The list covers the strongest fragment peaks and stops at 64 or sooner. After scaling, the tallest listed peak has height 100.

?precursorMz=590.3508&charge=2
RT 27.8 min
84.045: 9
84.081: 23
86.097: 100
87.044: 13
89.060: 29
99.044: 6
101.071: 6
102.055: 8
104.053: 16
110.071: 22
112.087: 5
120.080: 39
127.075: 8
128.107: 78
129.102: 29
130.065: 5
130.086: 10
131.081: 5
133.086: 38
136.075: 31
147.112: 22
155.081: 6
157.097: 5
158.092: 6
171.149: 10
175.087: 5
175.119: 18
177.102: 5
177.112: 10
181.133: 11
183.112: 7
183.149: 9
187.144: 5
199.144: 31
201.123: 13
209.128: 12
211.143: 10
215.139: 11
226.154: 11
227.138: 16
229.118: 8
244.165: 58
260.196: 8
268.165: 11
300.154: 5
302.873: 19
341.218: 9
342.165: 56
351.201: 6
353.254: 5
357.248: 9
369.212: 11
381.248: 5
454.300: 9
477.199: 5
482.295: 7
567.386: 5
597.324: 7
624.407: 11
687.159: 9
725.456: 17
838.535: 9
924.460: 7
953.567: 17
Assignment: (+42.01)-LADLTGPIIPK
Confidence: fairly confident
Mods: acetylation on the N-terminus | Molecular formula: C55H94N12O16 | Precursor error: -3.4 ppm | Intensity explained: 60% | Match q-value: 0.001 | Source protein: Tropomodulin-1 (Tmod1, P49813) | Residues: 344-354 | Taxon: Mus musculus | Order not fixed by the main ion series: L1-A2, P7-I8
Fragment assignments: [(147.112, "y1"), (244.165, "y2"), (357.248, "y3"), (567.386, "y5"), (624.407, "y6"), (725.456, "y7"), (838.535, "y8"), (953.567, "y9"), (227.138, "b2"), (342.165, "b3"), (129.102, "y1-H2O"), (130.086, "y1-NH3"), (226.154, "y2-H2O"), (209.128, "b2-H2O"), (128.107, "a1"), (199.144, "a2"), (155.081, "int. GP"), (183.149, "int. PI-CO"), (187.144, "int. LT-CO"), (201.123, "int. DL-CO"), (211.143, "int. PI"), (215.139, "int. LT"), (229.118, "int. DL"), (268.165, "int. GPI"), (300.154, "int. ADL"), (369.212, "int. LTGP"), (381.248, "int. GPII"), (84.081, "immonium K-NH3"), (86.097, "immonium L/I")]

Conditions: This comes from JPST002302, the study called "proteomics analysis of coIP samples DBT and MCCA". Sample source (organism): Mus musculus. For digestion, trypsin was used. Fragment spectra were generated by HCD and measured on Q Exactive.